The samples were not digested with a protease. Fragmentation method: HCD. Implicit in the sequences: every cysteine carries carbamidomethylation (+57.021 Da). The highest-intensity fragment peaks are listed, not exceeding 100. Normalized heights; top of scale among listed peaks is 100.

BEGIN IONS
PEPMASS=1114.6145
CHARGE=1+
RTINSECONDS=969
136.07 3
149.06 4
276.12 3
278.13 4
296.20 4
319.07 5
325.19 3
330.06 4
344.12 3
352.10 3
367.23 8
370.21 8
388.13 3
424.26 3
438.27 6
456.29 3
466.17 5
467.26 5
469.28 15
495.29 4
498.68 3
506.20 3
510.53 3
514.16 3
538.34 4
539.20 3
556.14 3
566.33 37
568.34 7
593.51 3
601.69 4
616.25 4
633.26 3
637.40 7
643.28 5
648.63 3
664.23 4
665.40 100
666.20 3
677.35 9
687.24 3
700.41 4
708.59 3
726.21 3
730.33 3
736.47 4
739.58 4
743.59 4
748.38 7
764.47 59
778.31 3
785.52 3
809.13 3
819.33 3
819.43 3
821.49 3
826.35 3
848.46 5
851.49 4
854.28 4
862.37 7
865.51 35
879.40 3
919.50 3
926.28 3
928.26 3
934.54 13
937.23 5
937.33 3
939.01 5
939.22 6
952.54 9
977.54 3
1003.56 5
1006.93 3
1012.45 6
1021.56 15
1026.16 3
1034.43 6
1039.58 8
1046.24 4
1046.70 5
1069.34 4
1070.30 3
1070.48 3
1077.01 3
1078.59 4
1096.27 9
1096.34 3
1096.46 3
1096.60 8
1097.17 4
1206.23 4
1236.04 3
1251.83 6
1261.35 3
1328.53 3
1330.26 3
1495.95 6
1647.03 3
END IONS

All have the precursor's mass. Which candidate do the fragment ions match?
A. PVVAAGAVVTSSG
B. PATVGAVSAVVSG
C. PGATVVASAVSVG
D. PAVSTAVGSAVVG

The answer is A. Matching b and y ions: 12 for A, 2 for B, 1 for C and 1 for D.

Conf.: very strong
Peak annotations:
* 276.12 = int TSS
* 296.20 = b3
* 367.23 = b4
* 438.27 = b5
* 495.29 = b6
* 538.34 = a7
* 566.33 = b7
* 637.40 = a8
* 665.40 = b8
* 677.35 = y8
* 736.47 = a9
* 748.38 = y9
* 764.47 = b9
* 865.51 = b10
* 934.54 = b11-H2O
* 952.54 = b11
* 1021.56 = b12-H2O
* 1039.58 = b12
* 1096.60 = precursor-H2O